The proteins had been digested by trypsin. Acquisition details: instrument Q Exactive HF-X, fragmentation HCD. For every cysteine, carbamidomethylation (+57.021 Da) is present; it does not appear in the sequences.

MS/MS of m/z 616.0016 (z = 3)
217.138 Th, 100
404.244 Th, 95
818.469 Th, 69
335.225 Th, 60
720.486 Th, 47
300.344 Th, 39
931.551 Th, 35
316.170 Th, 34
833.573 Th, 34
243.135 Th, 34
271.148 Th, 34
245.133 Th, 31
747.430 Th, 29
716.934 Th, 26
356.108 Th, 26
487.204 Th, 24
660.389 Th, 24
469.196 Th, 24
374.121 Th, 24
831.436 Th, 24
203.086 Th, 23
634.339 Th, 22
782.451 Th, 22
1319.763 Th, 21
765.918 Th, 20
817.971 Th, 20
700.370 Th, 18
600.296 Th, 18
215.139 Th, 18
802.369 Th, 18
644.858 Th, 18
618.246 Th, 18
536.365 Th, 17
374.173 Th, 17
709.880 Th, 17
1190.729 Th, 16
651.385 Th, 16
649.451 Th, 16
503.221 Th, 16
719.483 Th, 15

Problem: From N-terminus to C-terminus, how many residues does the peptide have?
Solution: A total of 16 residues.

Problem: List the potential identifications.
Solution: LAMLEEDLLALK(+4)S(ph)PSK(+4) - high

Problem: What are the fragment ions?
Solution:
217.138 → int ML-CO
404.244 → y4-H3PO4
818.469 → y7
335.225 → y3
720.486 → y7-H3PO4
931.551 → y8
316.170 → b3
833.573 → y8-H3PO4
243.135 → int LE
245.133 → int ML
747.430 → y6
716.934 → y13-H3PO4++
356.108 → int EED-H2O
487.204 → int LEED
660.389 → y12-H3PO4++
374.121 → int EED
831.436 → y14++
203.086 → int AM
634.339 → y5
782.451 → y14-H3PO4++
1319.763 → y12-H3PO4
765.918 → y13++
817.971 → y15-H3PO4++
700.370 → y12-H2O++
215.139 → int LE-CO
802.369 → b7
644.858 → y11++
536.365 → y5-H3PO4
1190.729 → y11-H3PO4
649.451 → y6-H3PO4
503.221 → int MLEE

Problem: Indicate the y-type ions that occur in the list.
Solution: y3, y5, y6, y7, y8, y11, y13 and y14.

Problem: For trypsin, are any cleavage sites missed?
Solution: There are none.

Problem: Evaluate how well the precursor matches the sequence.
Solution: The theoretical m/z is 616.0009, which gives an error of +1.1 ppm.

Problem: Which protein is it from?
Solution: 3-hydroxyisobutyryl-CoA hydrolase, mitochondrial (HIBCH, Q6NVY1), residues 222 to 237.